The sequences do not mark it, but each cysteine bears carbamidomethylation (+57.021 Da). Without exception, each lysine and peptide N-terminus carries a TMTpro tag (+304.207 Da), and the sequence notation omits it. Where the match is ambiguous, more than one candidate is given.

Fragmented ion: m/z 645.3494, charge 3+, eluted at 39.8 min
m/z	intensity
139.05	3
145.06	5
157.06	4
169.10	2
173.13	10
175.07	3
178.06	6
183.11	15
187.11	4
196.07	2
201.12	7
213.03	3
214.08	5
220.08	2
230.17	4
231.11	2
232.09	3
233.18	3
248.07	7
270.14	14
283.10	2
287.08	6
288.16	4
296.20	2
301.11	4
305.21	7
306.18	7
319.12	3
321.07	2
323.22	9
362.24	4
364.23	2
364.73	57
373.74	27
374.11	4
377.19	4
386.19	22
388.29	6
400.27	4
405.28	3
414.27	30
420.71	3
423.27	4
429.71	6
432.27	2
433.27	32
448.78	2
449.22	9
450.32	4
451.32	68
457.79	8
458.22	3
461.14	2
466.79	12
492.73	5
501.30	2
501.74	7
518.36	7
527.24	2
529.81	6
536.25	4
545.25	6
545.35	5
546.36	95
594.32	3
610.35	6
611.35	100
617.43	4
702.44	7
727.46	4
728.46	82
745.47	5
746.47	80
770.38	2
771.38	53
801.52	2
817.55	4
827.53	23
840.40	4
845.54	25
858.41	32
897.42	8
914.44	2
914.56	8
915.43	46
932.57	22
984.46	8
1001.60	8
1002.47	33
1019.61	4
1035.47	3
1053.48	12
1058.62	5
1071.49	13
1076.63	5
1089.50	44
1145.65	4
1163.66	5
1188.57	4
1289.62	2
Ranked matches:
1) GAIVTVSSGSCCK [0.99]
PTMs: only the fixed ones
Molecular formula: C68[13C]14H142N18[15N]4O26S2
Theoretical neutral mass: 1933.0258 Da
Precursor error: +0.3 ppm
Intensity explained: 78%
Source protein: Inactive hydroxysteroid dehydrogenase-like protein 1 (Hsdl1, Q8BTX9)
Residues whose order the peaks leave open: none
Ions assigned: 145.06 is internal-SG | 157.06 is internal-SS-H2O | 169.10 is internal-VS-H2O | 173.13 is internal-VT-CO | 175.07 is internal-SS | 183.11 is internal-VT-H2O | 187.11 is internal-VS | 201.12 is internal-VT | 214.08 is internal-SSG-H2O | 220.08 is internal-SC-CO | 232.09 is internal-SSG | 248.07 is internal-SC | 270.14 is internal-TVS-H2O | 288.16 is internal-TVS | 305.21 is intact tag | 306.18 is y2++ | 319.12 is internal-SSGS | 321.07 is internal-CC | 362.24 is b1 | 386.19 is y3++ | 405.28 is a2 | 420.71 is y4-H2O++ | 429.71 is y4++ | 433.27 is b2 | 449.22 is y5-H2O++ | 451.32 is y1 | 458.22 is y5++ | 492.73 is y6-H2O++ | 501.74 is y6++ | 518.36 is a3 | 536.25 is y7-H2O++ | 545.25 is y7++ | 546.36 is b3 | 594.32 is y2-NH3 | 611.35 is y2 | 728.46 is b5-H2O | 746.47 is b5 | 771.38 is y3 | 817.55 is a6 | 827.53 is b6-H2O | 840.40 is y4-H2O | 845.54 is b6 | 858.41 is y4 | 897.42 is y5-H2O | 914.56 is b7-H2O | 915.43 is y5 | 932.57 is b7 | 984.46 is y6-H2O | 1001.60 is b8-H2O | 1002.47 is y6 | 1019.61 is b8 | 1058.62 is b9-H2O | 1071.49 is y7-H2O | 1076.63 is b9 | 1089.50 is y7 | 1145.65 is b10-H2O | 1163.66 is b10 | 1188.57 is y8 | 1289.62 is y9

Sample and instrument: Sample origin: Mus musculus. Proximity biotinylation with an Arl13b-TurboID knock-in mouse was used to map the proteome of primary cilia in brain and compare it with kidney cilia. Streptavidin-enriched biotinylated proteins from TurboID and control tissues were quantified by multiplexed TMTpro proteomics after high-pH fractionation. Sample conditions: extract: streptavidin-enriched biotinylated proteins; fraction: fraction 9. The sample was digested using trypsin. The peptide ions were fragmented by HCD.